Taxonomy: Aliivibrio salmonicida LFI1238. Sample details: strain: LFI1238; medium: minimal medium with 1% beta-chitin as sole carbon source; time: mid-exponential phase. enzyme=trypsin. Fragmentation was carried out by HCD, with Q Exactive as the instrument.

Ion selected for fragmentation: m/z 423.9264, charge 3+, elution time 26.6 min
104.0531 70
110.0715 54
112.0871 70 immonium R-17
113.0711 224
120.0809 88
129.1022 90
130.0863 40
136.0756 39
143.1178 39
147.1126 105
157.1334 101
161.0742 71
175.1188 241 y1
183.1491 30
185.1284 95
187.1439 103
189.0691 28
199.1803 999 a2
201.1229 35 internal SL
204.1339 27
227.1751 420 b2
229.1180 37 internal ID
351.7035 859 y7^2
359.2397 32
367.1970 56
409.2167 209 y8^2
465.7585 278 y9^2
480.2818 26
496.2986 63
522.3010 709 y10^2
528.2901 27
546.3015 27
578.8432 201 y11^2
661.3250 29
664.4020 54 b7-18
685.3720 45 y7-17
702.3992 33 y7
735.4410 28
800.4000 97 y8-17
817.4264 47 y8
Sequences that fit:
#1 ILLIDGGGSLRR - 99%
Modifications: none | Share of listed intensity explained: 74% | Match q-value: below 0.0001 | Source protein: Regulator of ribonuclease activity A (rraA, B6EPM3) | Residues: 60-71 | Species: Aliivibrio salmonicida | Measured neutral mass: 1268.757 Da